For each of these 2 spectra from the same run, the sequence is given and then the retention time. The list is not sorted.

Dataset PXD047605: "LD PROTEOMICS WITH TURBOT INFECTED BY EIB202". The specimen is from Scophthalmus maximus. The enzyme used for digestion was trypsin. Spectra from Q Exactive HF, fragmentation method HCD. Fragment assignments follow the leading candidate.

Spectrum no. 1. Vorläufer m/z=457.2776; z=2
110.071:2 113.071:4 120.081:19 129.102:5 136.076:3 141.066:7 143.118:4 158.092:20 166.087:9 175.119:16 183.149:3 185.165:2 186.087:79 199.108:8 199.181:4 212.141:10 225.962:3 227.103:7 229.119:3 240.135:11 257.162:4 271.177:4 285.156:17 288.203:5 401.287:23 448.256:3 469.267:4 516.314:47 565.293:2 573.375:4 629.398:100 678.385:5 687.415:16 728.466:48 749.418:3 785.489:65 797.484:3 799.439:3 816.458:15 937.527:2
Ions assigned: y1 +R = 175.119 | y2 +L = 288.203 | y3 +L = 401.287 | y4 +D = 516.314 | y5 +L = 629.398 | y6 +V = 728.466 | y7 +G = 785.489 | b2 +(cam)-AG = 186.087 | b3 +V = 285.156 | y2-NH3 = 271.177 | a2 = 158.092 | a3 = 257.162 | int LD = 229.119
Top candidate: (cam)-AGVLDLLR
Match confidence: fairly high
Also possible: n/a
RT (min): 55.7

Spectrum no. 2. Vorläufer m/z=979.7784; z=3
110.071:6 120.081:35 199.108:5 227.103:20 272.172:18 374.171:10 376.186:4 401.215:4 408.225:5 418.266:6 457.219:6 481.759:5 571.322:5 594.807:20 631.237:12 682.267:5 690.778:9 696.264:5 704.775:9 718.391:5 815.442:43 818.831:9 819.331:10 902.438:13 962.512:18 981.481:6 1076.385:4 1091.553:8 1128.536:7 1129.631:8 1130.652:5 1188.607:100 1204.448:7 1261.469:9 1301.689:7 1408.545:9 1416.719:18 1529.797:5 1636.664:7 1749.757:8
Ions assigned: y2 +PR = 272.172 | y3 +E = 401.215 | y5 +GL = 571.322 | y6 +F = 718.391 | y7 +P = 815.442 | y7^2 = 408.225 | y8 +F = 962.512 | y8^2 = 481.759 | y9 +E = 1091.553 | y10 +P = 1188.607 | y10^2 = 594.807 | y11 +L = 1301.689 | y12 +D = 1416.719 | y13 +I = 1529.797 | b4 = 457.219 | b9 = 1076.385 | b10 +Q = 1204.448 | b11 +G = 1261.469 | b11^2 = 631.237 | b12 +F = 1408.545 | b12^2 = 704.775 | b14 +ID = 1636.664 | b14^2 = 818.831 | b12-NH3^2 = 696.264 | int TP = 199.108 | int PE = 227.103 | int PEF = 374.171 | int FID = 376.186 | imm. H = 110.071 | imm. F = 120.081 | b14^2+i = 819.331
Top candidate: AFHTPDC(cam)SC(cam)QGFIDLPEFPFGLEPR
Match confidence: high
Also possible: n/a
RT (min): 78.0